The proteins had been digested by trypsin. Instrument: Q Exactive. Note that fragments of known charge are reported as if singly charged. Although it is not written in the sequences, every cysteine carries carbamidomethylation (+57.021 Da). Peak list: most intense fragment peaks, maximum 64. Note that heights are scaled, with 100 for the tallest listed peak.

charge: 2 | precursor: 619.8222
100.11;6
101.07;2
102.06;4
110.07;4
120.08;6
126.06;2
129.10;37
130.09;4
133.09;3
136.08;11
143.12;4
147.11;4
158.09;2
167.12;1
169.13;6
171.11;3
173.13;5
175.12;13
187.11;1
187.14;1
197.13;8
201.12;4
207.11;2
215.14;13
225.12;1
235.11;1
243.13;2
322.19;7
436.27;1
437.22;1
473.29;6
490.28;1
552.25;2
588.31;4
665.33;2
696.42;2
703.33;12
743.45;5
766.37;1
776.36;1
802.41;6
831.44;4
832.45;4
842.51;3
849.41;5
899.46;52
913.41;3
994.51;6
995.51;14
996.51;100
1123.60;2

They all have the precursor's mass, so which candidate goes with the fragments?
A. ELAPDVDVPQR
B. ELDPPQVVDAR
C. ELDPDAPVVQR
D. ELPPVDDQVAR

ELPPVDDQVAR (D).

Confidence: secure, 99%
Matched peaks: 996.51 = y9, 899.46 = y8, 215.14 = a2, 175.12 = y1, 703.33 = y6, 197.13 = internal PV, 802.41 = y7, 473.29 = y4, 169.13 = internal PV-CO, 588.31 = y5, 143.12 = internal VA-CO, 102.06 = a1, 171.11 = internal VA, 158.09 = y1-NH3, 101.07 = imm Q, 243.13 = b2, 766.37 = b7, 225.12 = b2-H2O